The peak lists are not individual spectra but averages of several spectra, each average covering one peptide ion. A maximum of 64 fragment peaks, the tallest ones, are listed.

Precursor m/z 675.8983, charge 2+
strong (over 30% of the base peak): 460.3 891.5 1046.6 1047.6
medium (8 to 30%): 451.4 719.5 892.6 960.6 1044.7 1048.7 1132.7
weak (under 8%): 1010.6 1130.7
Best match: (+304.21)-STIIGDTLAR
Confidence: 0.60
What each peak is: 460.3 -> y4, 719.5 -> b4, 891.5 -> b6, 892.6 -> b6 isotope

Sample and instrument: Species sampled: Arabidopsis thaliana. The experiment used CID for fragmentation. MS2 resolution: low (0.5 m/z tolerance).